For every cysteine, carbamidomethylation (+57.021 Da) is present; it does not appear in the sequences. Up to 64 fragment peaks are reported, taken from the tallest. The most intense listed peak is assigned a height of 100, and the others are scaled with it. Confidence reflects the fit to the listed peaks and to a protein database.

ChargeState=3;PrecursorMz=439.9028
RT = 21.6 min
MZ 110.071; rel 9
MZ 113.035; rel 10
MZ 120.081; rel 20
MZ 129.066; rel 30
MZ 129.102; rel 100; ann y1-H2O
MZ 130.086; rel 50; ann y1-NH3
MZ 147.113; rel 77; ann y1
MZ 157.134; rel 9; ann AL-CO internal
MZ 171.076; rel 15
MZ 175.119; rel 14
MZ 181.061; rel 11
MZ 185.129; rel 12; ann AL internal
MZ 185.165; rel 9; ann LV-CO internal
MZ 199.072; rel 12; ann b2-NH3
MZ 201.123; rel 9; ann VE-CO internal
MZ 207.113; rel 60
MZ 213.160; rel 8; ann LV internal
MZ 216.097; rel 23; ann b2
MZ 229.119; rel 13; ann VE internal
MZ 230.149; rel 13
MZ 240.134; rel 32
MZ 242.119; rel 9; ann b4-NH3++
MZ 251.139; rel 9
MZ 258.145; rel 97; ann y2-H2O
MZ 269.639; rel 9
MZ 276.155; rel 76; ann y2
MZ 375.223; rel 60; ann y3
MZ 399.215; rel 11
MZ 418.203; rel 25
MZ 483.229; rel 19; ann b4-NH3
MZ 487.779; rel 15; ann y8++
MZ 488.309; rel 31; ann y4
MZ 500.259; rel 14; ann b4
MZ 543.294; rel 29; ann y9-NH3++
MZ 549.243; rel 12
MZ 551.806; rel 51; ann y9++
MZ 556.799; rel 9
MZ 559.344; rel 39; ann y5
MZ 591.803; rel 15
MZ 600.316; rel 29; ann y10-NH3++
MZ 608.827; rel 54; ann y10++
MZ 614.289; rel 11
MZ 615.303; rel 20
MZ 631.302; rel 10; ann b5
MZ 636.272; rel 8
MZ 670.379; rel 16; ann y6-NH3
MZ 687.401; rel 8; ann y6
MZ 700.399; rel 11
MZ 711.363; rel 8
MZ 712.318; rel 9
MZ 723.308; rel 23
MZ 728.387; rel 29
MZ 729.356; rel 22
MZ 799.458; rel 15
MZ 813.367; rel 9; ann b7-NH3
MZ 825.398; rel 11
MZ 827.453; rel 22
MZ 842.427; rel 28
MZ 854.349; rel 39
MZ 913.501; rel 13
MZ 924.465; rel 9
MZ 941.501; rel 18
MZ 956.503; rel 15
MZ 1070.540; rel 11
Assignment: TNQRMQALVEK [99%]
Chemical formula: C54H96N18O18S; Monoisotopic mass: 1316.6871 Da; Error: -0.4 ppm; Share of listed intensity explained: 59%; Cleavages seen: 10 of 10; Neutral mass: 1316.687 Da; Order not shown by the fragments: none

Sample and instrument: The sample: run type: standard. Peptide fragmentation: HCD. Origin: chemical peptide synthesis.